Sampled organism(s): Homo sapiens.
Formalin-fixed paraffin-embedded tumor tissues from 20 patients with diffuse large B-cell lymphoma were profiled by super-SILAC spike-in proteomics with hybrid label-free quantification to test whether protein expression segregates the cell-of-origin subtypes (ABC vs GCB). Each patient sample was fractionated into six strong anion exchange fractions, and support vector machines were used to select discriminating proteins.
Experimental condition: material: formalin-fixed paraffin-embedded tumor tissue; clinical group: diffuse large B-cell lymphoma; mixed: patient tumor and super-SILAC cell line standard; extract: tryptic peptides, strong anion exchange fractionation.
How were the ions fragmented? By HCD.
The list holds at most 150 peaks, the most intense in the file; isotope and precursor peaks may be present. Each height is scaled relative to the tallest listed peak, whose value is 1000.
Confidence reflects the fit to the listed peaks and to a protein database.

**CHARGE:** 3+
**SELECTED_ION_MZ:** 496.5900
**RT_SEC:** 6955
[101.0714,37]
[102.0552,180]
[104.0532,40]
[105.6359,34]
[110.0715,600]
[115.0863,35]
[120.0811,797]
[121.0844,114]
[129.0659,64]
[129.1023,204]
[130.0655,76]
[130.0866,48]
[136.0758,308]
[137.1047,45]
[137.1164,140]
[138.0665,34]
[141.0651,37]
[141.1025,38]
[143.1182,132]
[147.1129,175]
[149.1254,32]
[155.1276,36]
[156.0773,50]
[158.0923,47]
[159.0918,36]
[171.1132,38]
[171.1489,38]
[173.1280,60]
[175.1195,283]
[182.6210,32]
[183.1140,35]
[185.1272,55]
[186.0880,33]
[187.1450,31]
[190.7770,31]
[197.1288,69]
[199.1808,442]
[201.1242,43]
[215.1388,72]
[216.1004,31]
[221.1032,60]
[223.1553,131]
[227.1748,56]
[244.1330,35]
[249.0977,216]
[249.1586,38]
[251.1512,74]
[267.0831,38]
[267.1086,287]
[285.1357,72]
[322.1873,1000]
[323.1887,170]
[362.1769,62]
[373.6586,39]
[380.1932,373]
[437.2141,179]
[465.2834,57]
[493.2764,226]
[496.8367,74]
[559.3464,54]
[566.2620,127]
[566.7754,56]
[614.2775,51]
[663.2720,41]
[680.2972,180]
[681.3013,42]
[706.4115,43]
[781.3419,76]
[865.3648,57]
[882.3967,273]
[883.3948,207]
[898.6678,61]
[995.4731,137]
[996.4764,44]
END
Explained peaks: [(175.12, "y1"), (322.19, "y2"), (437.21, "y3"), (566.26, "y4"), (680.30, "y5"), (781.34, "y6"), (882.40, "y7"), (995.47, "y8"), (566.78, "y9^2"), (227.17, "b2"), (493.28, "b4"), (158.09, "y1-NH3"), (663.27, "y5-NH3"), (865.36, "y7-NH3"), (199.18, "a2"), (465.28, "a4"), (187.15, "int(IT-CO)"), (197.13, "int(IT-H2O)"), (215.14, "int(IT)"), (223.16, "int(HI-CO)"), (249.10, "int(EH-H2O)"), (251.15, "int(HI)"), (267.11, "int(EH)"), (380.19, "int(LEH)"), (102.06, "immonium E"), (110.07, "immonium H"), (120.08, "immonium F"), (121.08, "immonium F M+1"), (323.19, "y2 M+1"), (681.30, "y5 M+1"), (883.39, "y7 M+1"), (996.48, "y8 M+1")]
Call: LLEHITTNEDFR
Estimated confidence: almost certain, 99%
Elemental formula: C65H102N18O22 | Precursor error: +4.4 ppm | Cleavages seen: 10 of 11 | From protein: Protein phosphatase 1B (PPM1B, O75688) | Protein's organism: Homo sapiens | Precursor neutral mass: 1486.748 Da | Residues the ladder does not order: none